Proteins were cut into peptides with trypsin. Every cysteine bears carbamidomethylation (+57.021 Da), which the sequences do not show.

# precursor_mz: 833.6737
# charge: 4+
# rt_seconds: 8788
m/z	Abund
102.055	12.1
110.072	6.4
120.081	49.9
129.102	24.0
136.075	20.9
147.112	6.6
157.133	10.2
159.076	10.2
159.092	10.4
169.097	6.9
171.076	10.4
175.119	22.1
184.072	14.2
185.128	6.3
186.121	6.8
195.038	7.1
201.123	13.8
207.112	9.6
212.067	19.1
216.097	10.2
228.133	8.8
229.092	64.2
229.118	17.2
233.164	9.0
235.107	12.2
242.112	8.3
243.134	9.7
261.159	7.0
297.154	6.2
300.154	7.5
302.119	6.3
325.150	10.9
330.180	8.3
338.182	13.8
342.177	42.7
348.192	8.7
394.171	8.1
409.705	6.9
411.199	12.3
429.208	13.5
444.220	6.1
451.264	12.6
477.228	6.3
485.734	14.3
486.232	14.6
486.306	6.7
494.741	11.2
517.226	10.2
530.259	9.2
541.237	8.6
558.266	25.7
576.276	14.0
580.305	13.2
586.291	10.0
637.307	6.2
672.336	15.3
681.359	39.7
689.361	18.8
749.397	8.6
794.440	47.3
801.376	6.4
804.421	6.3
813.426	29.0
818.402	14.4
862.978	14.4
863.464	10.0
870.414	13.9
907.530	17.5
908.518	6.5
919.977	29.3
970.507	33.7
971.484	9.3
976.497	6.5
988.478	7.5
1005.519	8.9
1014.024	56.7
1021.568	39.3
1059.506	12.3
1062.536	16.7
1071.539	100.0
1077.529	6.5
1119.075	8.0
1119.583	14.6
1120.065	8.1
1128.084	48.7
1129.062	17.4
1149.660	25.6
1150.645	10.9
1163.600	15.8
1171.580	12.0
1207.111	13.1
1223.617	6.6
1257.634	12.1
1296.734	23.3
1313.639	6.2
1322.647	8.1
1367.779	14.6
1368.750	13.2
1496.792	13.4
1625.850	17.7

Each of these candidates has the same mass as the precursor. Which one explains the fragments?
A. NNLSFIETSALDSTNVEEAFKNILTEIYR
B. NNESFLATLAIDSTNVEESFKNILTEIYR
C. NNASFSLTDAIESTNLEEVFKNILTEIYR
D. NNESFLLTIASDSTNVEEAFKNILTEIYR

Pick A, NNLSFIETSALDSTNVEEAFKNILTEIYR. Compare the matched b and y ions: 29 for A, 12 for B, 11 for C and 23 for D.

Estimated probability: 99%
Peaks accounted for: {"y(1)": 175.119, "y(2)": 338.182, "y(3)": 451.264, "y(4)": 580.305, "y(5)": 681.359, "y(6)": 794.440, "y(7)": 907.530, "y(8)": 1021.568, "y(9)": 1149.660, "y(10)": 1296.734, "y(11)": 1367.779, "y(12)": 1496.792, "y(13)": 1625.850, "y(13)^2": 813.426, "y(15)^2": 919.977, "y(16)^2": 970.507, "y(17)^2": 1014.024, "y(18)^2": 1071.539, "y(19)^2": 1128.084, "y(20)^2": 1163.600, "y(21)^2": 1207.111, "y(22)^2": 1257.634, "b(2)": 229.092, "b(3)": 342.177, "b(4)": 429.208, "b(5)": 576.276, "b(6)": 689.361, "b(7)": 818.402, "b(10)": 1077.529, "y(13)-18^2": 804.421, "y(17)-17^2": 1005.519, "y(18)-18^2": 1062.536, "y(19)-18^2": 1119.075, "y(19)-17^2": 1119.583, "y(23)-17^2": 1313.639, "b(2)-17": 212.067, "b(3)-17": 325.150, "b(4)-18": 411.199, "b(5)-18": 558.266, "b(6)-17": 672.336, "b(7)-17": 801.376, "b(9)-18": 988.478, "b(10)-18": 1059.506, "int AL-28": 157.133, "int SA": 159.076, "int AL": 185.128, "int LS": 201.123, "int SF-28": 207.112, "int TN": 216.097, "int NL": 228.133, "int LD": 229.118, "int FI-28": 233.164, "int SF": 235.107, "int IE": 243.134, "int FI": 261.159, "int ALD": 300.154, "int LSF-18": 330.180, "int LSF": 348.192, "imm. E": 102.055, "imm. F": 120.081, "imm. Y": 136.075}